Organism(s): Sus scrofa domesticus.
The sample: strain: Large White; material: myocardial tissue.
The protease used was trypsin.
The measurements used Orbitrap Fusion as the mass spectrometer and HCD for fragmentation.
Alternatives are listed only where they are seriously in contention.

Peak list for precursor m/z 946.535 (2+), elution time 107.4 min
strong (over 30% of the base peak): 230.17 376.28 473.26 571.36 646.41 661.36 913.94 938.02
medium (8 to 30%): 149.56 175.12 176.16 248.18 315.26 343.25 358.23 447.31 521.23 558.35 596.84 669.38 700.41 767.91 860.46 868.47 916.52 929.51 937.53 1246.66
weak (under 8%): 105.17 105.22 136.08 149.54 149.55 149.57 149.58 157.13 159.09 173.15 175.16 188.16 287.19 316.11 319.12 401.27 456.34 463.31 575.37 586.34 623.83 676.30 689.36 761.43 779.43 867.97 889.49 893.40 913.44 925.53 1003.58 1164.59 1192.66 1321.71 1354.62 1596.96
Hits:
- [+229.1629]-LLDEFRQDAQAK[+229.1629] (prob. 0.99)
Chemical formula: C78[13C]8H140N20[15N]2O25; Monoisotopic mass: 1891.0569 Da; Matched intensity: 54%; Bond coverage: 10 of 11; Stretches of unproven order: F5-R6
Peak annotations: 376.28: y1 | 447.31: y2 | 575.37: y3 | 646.41: y4 | 761.43: y5 | 889.49: y6 | 1192.66: y8 | 596.84: y8^2 | 1321.71: y9 | 661.36: y9^2 | 343.25: b1 | 456.34: b2 | 571.36: b3 | 700.41: b4 | 1003.58: b6 | 1246.66: b8 | 623.83: b8^2 | 558.35: y3-NH3 | 315.26: a1 | 937.53: p-H2O^2 | 938.02: p-NH3^2 | 230.17: tag ion